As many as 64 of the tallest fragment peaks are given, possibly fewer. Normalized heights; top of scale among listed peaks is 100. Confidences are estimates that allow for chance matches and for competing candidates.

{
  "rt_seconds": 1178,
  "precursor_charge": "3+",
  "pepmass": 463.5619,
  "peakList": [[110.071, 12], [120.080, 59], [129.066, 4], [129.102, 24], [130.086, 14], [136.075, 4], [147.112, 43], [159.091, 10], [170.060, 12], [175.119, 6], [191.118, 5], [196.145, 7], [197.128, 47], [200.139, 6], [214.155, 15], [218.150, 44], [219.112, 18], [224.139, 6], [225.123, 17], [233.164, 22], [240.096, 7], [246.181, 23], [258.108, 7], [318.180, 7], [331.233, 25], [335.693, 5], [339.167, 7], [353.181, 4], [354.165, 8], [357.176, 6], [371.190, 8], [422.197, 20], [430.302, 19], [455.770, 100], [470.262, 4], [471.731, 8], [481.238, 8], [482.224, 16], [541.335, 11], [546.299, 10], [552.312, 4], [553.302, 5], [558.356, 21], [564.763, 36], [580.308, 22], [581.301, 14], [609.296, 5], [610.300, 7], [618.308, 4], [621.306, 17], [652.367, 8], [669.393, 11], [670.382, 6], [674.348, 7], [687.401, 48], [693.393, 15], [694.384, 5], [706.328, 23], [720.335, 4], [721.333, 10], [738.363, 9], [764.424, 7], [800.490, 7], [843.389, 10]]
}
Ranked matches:
  FLGEVHC[+57.0215]GTNVR [very strong]
Theoretical neutral mass: 1387.6667 Da
Mass error: -2.0 ppm
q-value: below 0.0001
Organism: Homo sapiens
Residues the ladder does not order: G8-V11
Fragment assignments:
175.12	y1
706.33	y6
471.73	y8++
564.76	y10++
621.31	y11++
318.18	b3
546.30	b5
843.39	b7
422.20	b7++
233.16	a2
110.07	imm(H)
120.08	imm(F)

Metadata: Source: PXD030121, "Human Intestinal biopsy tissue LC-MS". Derived from Homo sapiens. Sample details: material: colon biopsy tissue; clinical group: severe ulcerative colitis; treatment: none (no infliximab history). The enzyme used for digestion was trypsin. MS2 spectra: HCD, acquired on Orbitrap Exploris 480.